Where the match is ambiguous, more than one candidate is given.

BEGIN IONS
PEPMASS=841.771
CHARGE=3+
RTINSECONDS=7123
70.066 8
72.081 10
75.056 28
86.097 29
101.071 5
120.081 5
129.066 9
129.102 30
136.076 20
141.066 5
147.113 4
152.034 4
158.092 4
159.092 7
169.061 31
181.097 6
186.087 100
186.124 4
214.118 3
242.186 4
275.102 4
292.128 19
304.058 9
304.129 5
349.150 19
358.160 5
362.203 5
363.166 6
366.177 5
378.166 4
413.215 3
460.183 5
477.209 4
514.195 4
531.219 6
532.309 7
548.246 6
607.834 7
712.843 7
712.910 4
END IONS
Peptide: GQYQAYLDELKPTIEELGINTK, 90%
Mods: none
Share of listed intensity explained: 72%
Organism: Cryptococcus neoformans
Observed mass: 2522.291 Da
Stretches of unproven order: G1-Q2, Y6-K11, P12-L17, G18-I19, N20-T21
Labelled peaks: 186.087 b2+, 169.061 b2-NH3+, 129.102 y1-H2O+, 86.097 immonium L/I, 136.076 immonium Y, 349.150 b3+, 292.128 internal-QY, 70.066 immonium P, 532.309 y5+, 607.834 y11++, 548.246 b5+, 363.166 internal-YQA, 531.219 b5-NH3+, 460.183 b4-NH3+, 362.203 y3+, 101.071 immonium Q, 358.160 internal-LDE, 147.113 y1+, 477.209 b4+, 242.186 internal-LK, 158.092 a2+

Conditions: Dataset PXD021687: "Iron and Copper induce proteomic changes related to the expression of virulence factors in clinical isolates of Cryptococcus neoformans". Taxonomy: Cryptococcus neoformans VNI. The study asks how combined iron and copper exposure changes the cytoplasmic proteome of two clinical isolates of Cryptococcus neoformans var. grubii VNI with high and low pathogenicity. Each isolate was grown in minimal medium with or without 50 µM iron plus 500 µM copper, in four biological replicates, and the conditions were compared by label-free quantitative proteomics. Proteolysis was carried out with trypsin. Tandem mass spectra were obtained on Q Exactive HF.